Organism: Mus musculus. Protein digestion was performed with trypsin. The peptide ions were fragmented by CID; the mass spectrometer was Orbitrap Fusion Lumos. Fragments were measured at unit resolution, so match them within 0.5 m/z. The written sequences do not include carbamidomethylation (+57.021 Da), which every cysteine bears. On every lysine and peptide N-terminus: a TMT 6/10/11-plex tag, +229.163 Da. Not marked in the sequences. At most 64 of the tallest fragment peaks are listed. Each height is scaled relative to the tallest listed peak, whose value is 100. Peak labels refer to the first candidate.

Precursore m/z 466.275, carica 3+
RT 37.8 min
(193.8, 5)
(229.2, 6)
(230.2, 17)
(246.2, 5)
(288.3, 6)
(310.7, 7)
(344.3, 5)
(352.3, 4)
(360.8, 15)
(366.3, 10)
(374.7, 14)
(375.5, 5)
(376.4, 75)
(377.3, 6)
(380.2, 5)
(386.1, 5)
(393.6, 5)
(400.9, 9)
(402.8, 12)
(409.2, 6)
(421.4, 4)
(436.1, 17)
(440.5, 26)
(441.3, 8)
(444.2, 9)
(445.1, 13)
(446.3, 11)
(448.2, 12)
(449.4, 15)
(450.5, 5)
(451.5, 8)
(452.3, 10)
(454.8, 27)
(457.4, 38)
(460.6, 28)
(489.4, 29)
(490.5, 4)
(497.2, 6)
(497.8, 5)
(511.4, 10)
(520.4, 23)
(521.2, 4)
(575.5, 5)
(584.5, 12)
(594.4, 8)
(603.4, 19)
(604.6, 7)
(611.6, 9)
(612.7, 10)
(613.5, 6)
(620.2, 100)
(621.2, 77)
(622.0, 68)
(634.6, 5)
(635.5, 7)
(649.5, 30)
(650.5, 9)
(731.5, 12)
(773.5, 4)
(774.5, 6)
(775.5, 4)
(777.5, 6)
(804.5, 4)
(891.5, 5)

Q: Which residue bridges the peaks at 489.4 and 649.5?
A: The peaks are 160.1 apart, matching cysteine (C) with carbamidomethylation with residue mass 160.0.

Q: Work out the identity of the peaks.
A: 376.4: y1, 489.4: y2, 649.5: y3, 777.5: y4, 193.8: b1^2, 457.4: b2, 229.2: b2^2, 374.7: b4^2, 454.8: b5^2, 511.4: b6^2, 603.4: b3-NH3, 731.5: b4-NH3, 891.5: b5-NH3, 460.6: prec-H2O^3, 377.3: y1 M+1, 490.5: y2 M+1, 604.6: b3-NH3 M+1, 650.5: y3 M+1

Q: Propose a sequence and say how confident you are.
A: RAYQCIK - almost certain, 99%

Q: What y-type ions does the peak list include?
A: y1, y2, y3 and y4.

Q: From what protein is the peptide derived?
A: Ubiquitin carboxyl-terminal hydrolase 9X (Usp9x, P70398), residues 2383 to 2389; the same sequence is also encoded elsewhere (other genes: 1).

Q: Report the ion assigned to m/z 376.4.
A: m/z 376.4 is due to y1, that is, the last residue (K), charge 1+.